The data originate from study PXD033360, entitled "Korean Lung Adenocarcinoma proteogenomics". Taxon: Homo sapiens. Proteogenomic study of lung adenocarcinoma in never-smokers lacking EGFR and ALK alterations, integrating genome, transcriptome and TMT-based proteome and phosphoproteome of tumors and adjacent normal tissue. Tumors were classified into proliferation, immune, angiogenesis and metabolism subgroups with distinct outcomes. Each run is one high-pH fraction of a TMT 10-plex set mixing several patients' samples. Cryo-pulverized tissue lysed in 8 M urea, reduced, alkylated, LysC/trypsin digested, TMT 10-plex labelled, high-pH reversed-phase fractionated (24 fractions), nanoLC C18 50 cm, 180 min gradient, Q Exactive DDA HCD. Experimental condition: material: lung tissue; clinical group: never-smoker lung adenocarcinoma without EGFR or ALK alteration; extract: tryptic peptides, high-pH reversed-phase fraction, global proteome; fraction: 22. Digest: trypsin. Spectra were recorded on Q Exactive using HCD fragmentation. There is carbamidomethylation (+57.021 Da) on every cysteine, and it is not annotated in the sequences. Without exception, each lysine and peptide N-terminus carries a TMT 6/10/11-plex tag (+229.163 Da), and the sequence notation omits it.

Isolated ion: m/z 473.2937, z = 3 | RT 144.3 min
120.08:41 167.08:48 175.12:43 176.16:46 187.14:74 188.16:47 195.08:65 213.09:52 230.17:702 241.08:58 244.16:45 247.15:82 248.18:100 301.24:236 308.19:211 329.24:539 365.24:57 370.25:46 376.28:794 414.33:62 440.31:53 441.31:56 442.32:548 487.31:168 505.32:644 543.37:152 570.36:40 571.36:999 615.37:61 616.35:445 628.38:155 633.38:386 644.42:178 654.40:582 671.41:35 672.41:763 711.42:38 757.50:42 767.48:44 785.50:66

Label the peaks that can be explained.
376.28: y1+ +K | 505.32: y2+ +E | 633.38: y3+ +Q | 329.24: b1+ +V | 442.32: b2+ +L | 571.36: b3+ +E | 672.41: b4+ +T | 785.50: b5+ +L | 487.31: y2-H2O+ | 244.16: y2-H2O++ | 615.37: y3-H2O+ | 616.35: y3-NH3+ | 308.19: y3-H2O++ | 654.40: b4-H2O+ | 767.48: b5-H2O+ | 301.24: a1+ | 414.33: a2+ | 543.37: a3+ | 644.42: a4+ | 757.50: a5+ | 230.17: intact tag

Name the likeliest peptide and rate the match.
- VLETLQEK: 99%

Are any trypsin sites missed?
Missed sites: 0.